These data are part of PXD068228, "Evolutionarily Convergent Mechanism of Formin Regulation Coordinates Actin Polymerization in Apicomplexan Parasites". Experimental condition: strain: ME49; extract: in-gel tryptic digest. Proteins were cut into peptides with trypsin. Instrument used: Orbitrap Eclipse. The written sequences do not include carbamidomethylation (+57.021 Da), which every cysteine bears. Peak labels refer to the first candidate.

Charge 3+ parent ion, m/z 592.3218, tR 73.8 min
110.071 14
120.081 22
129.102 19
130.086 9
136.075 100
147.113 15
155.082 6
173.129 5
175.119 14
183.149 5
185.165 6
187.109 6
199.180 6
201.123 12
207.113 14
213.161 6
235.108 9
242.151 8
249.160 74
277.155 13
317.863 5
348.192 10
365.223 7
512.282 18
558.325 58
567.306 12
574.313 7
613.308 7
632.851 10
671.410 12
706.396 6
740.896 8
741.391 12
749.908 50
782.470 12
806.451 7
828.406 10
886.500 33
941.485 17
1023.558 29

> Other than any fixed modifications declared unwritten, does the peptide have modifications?
No, none to report.

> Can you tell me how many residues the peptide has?
16 residues in total.

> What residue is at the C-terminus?
The residue is lysine (K).

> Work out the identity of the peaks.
{"y1 +K": 147.113, "y6": 558.325, "y7 +L": 671.410, "y9 +SQ": 886.500, "y10 +H": 1023.558, "y10^2": 512.282, "y12^2 +LQ": 632.851, "y13^2 +F": 706.396, "y14^2 +S": 749.908, "y15^2 +L": 806.451, "b2 +YL": 277.155, "y1-18": 129.102, "y1-17": 130.086, "y11-18^2": 567.306, "y14-18^2": 740.896, "y14-17^2": 741.391, "a2": 249.160, "PG internal": 155.082, "LS-28 internal": 173.129, "LS internal": 201.123, "SF-28 internal": 207.113, "SF internal": 235.108, "LQ internal": 242.151, "LSF internal": 348.192, "imm. H": 110.071, "imm. F": 120.081, "imm. Y": 136.075}

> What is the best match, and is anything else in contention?
- YLSFLQHSQLPGGSLK (0.99)

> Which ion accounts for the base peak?
That peak, m/z 136.075, is imm. Y: the immonium ion of tyrosine.